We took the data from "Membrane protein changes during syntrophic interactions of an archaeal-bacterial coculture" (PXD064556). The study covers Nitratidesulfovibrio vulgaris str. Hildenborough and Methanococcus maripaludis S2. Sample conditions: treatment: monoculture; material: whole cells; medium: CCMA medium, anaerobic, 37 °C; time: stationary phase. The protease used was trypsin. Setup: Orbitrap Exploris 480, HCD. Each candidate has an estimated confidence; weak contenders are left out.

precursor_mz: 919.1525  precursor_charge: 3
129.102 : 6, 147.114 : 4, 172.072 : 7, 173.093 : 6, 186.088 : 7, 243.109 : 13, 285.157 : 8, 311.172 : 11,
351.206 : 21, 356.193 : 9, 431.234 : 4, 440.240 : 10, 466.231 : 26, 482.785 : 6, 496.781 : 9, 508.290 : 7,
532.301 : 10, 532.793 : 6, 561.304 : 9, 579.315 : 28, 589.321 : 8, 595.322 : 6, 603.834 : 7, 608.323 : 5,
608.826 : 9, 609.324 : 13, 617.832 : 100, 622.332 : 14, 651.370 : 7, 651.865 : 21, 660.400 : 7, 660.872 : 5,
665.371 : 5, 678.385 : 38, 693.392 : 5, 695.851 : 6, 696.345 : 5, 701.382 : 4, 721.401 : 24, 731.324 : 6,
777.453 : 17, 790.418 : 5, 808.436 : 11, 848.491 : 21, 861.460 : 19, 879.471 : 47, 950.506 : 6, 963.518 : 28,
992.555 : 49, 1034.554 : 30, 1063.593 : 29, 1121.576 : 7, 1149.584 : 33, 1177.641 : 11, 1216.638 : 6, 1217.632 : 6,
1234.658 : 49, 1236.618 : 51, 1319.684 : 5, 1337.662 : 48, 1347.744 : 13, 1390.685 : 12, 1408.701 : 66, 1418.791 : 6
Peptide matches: {"ISAVHNVSAIANGIATSDADAVVIDGFK": 0.99}
Chemical formula: C120H195N33O41; Theoretical neutral mass: 2754.4188 Da; Error: +6.1 ppm; Explained intensity: 88%; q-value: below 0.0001; Organism: Methanococcus maripaludis; Observed mass: 2754.436 Da
Labelled peaks: y1-H2O at 129.102, y1 at 147.114, internal NG at 172.072, internal AT at 173.093, internal AN at 186.088, internal ANG at 243.109, internal NGI at 285.157, y3 at 351.206, internal IANG at 356.193, b9-H2O++ at 431.234, b9++ at 440.240, y4 at 466.231, b10++ at 496.781, b5 at 508.290, b11++ at 532.301, y5-H2O at 561.304, y5 at 579.315, b12++ at 589.321, b13-H2O++ at 608.826, b13-NH3++ at 609.324, b13++ at 617.832, b6 at 622.332, b14-H2O++ at 665.371, y6 at 678.385, y14-H2O++ at 695.851, y14-NH3++ at 696.345, b15-NH3++ at 701.382, b7 at 721.401, y7 at 777.453, b8-H2O at 790.418, b8 at 808.436, y8 at 848.491, b9 at 879.471, y9 at 963.518, b10 at 992.555, y10 at 1034.554, b11 at 1063.593, y11 at 1149.584, b12 at 1177.641, b13-H2O at 1216.638, b13-NH3 at 1217.632, b13 at 1234.658, y12 at 1236.618, y13 at 1337.662, b14 at 1347.744, y14-H2O at 1390.685, y14 at 1408.701, b15 at 1418.791